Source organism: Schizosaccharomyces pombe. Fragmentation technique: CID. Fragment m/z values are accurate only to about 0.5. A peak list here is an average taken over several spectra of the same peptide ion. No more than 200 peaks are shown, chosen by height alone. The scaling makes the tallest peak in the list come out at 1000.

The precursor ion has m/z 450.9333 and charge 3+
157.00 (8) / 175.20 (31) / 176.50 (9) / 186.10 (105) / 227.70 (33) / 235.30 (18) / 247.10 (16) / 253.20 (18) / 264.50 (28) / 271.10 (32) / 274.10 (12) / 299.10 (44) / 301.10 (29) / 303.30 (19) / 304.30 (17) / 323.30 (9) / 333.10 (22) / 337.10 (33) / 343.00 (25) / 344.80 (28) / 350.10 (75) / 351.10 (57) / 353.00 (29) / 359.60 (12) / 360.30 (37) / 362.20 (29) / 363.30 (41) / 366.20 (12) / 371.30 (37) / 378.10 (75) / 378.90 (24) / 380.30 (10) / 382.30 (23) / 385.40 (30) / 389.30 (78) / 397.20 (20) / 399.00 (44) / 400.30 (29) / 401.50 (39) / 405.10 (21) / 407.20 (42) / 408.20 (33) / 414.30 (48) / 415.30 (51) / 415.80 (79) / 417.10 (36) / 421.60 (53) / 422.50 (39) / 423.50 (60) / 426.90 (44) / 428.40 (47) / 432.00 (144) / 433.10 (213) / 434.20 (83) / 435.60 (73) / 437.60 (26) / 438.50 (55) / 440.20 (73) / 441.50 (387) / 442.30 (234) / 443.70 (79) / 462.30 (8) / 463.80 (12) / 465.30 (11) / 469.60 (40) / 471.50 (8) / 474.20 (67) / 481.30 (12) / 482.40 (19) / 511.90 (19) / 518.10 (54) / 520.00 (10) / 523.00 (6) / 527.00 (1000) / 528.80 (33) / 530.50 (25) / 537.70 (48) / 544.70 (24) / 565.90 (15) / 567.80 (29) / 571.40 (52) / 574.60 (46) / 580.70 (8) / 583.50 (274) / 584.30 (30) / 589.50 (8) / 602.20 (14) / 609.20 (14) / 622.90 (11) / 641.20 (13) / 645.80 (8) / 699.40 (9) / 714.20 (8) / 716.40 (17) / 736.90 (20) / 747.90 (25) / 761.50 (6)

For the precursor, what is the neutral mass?
1349.778 Da, obtained as 3 × (m/z − 1.00728).

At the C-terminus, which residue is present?
Arginine, R.

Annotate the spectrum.
y(1) (175.20); y(5) (571.40); y(9)²⁺ (527.00); y(10)²⁺ (583.50); b(2) (186.10); b(3) (299.10)

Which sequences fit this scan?
ANIPQQKPSLVR
Est. probability: 99%

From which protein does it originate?
Probable sulfate permease C320.05 (SPCC320.05, O59782), residues 46 to 57.

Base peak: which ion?
m/z 527.00 is due to y(9)²⁺, that is, the last 9 residues (PQQKPSLVR), charge 2+.